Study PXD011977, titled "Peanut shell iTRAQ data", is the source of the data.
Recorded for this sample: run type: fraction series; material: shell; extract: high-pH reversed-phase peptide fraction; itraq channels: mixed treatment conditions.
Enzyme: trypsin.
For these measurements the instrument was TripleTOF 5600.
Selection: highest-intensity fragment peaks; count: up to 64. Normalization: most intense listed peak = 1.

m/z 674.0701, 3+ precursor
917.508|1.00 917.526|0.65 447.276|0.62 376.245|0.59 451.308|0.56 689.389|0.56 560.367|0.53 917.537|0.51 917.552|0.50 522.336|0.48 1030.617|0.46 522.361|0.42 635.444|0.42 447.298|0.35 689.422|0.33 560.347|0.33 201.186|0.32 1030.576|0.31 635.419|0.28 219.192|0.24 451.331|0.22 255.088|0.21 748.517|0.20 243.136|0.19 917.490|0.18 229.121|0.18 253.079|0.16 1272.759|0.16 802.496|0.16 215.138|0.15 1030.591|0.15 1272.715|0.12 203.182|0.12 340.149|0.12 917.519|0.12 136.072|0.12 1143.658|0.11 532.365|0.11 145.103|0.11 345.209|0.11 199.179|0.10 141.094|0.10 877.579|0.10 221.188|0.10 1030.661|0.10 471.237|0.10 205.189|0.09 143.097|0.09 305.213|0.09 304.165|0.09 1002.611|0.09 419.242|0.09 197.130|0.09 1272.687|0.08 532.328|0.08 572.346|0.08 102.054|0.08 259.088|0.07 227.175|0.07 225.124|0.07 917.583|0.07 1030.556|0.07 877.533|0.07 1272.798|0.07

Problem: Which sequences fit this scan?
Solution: (itraq8)-AAIELDLLEIIAK(itraq8)
Chance of being right: 0.99

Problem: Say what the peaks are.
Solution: imm E (102.054) | tag ion (305.213) | b1 (376.245) | y2 (522.361) | b3 (560.367) | y3 (635.444) | b4 (689.422) | y4 (748.517) | b5 (802.496) | y5 (877.579) | b6 (917.526) | a7 (1002.611) | b7 (1030.617) | b9 (1272.715)

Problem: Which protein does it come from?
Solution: caffeate O-methyltransferase (Ahy_A10g048910, A0A445B683), residues 38 to 50 (shared; other genes: 1).

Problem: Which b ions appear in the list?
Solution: b1, b3, b4, b5, b6, b7 and b9.